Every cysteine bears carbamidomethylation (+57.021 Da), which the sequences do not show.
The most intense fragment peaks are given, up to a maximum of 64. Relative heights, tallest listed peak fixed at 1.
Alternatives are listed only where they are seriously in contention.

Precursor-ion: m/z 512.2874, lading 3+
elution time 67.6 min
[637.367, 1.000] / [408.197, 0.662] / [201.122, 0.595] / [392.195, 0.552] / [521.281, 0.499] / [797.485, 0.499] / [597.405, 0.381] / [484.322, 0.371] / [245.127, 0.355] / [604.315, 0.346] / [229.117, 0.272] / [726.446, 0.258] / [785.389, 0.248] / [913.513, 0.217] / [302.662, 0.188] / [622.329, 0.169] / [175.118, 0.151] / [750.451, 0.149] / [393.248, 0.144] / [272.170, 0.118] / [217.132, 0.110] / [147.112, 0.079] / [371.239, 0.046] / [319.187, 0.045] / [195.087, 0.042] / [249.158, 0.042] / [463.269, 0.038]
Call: HGVNLTYLPFFVK
Probability: 0.99
Chemical formula: C76H111N17O17; Intensity explained: 63%; Cleavages seen: 8 of 12; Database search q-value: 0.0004; Stretches of unproven order: H1-G2, V3-N4, P9-F10, F11-V12
Annotated peaks:
147.112: y1
393.248: y3
637.367: y5
319.187: y5²⁺
750.451: y6
913.513: y7
195.087: b2
408.197: b4
521.281: b5
622.329: b6
785.389: b7
604.315: b6-H2O
302.662: b6-H2O²⁺
217.132: PF-CO internal
245.127: PF internal
392.195: PFF internal

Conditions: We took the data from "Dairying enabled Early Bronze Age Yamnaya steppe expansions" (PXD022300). The sample: organism: Homo sapiens; material: dental calculus (ancient). Digested with trypsin. Source instrument: Q Exactive HF.